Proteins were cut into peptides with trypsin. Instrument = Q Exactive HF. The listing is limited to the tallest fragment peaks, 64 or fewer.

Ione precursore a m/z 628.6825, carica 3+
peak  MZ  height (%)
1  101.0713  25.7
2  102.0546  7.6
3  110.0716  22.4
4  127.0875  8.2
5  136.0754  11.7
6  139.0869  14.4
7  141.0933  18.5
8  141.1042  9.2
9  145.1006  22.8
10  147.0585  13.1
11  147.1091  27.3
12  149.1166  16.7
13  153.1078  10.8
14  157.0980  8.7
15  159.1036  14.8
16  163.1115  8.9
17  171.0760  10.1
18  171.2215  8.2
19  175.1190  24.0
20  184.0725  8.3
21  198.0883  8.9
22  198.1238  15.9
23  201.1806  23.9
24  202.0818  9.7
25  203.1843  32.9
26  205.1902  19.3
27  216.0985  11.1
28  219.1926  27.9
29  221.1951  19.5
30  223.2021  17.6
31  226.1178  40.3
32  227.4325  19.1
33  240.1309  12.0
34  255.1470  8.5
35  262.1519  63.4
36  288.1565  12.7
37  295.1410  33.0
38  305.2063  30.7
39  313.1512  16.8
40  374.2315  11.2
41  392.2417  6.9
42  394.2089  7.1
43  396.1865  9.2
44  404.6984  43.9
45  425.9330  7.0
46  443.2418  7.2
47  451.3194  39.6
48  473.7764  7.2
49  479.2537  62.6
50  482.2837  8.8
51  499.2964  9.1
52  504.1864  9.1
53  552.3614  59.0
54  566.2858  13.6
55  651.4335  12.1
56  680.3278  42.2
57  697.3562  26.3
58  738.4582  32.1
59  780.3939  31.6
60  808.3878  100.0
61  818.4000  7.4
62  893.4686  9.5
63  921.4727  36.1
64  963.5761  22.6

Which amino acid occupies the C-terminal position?
K, that is, lysine.

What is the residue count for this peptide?
11 residues.

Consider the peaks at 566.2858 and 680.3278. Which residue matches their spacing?
The peaks are 114.0420 apart, matching asparagine (N) with residue mass 114.0429.

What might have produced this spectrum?
(itraq8)-C(pam)SNQLPQSVTK(itraq8)
Conf.: 0.90

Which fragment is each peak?
808.3878 → b4
479.2537 → b1
552.3614 → y2
680.3278 → b3
451.3194 → y1
921.4727 → b5
738.4582 → y4
780.3939 → a4
101.0713 → imm(Q)
963.5761 → y6
566.2858 → b2
651.4335 → y3
893.4686 → a5
482.2837 → y6 2+
473.7764 → y6-NH3 2+

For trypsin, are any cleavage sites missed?
No missed sites.